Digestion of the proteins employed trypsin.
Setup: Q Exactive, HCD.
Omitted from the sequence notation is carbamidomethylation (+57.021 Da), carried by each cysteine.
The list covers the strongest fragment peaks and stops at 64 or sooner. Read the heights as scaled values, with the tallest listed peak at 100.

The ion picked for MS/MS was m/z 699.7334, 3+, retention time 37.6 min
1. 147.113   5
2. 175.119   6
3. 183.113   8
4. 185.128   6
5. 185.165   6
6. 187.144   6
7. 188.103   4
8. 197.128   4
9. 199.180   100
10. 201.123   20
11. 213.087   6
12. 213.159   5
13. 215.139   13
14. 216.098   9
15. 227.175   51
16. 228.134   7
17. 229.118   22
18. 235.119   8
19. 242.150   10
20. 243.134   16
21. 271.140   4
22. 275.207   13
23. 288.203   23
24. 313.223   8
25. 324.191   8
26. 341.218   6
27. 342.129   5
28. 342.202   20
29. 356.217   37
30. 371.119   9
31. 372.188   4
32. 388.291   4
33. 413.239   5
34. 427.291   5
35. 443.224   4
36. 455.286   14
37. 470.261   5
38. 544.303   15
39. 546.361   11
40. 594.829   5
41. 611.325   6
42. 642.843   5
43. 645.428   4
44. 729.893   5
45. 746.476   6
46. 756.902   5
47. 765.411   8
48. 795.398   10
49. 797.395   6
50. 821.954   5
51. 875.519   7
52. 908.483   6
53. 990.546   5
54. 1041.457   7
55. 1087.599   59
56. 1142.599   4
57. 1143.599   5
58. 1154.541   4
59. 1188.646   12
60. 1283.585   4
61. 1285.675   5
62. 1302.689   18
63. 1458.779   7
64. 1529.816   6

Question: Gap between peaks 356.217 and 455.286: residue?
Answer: Observed difference: 99.069. Matching residue: valine (V). Residue mass: 99.068.

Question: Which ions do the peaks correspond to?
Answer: {"y1": 147.113, "int TV-H2O": 183.113, "int IA": 185.128, "int VI-CO": 185.165, "int NT-CO": 188.103, "a2": 199.180, "int TV": 201.123, "int PD": 213.087, "int VI": 213.159, "int IE-CO": 215.139, "int NT": 216.098, "b2": 227.175, "int AGV": 228.134, "int EV": 229.118, "int IAG": 242.150, "int IE": 243.134, "int GVN": 271.140, "y2": 275.207, "int AIK": 313.223, "int IEV-H2O": 324.191, "int VIAG": 341.218, "int PDE": 342.129, "int IEV": 342.202, "b3": 356.217, "int GVNT": 372.188, "y3": 388.291, "int EVIA": 413.239, "a4": 427.291, "b4": 455.286, "y10²⁺": 544.303, "y5": 546.361, "y11²⁺": 594.829, "y12-H2O²⁺": 642.843, "y6": 645.428, "y14²⁺": 729.893, "y7": 746.476, "y15-NH3²⁺": 756.902, "y15²⁺": 765.411, "y16²⁺": 821.954, "y8": 875.519, "y9": 990.546, "y10": 1087.599, "y11": 1188.646, "y12": 1302.689, "y14": 1458.779, "y15": 1529.816}

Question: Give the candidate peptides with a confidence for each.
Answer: LIEVIAGVNTPDETVSAIKK [high]

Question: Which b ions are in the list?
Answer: b2, b3 and b4.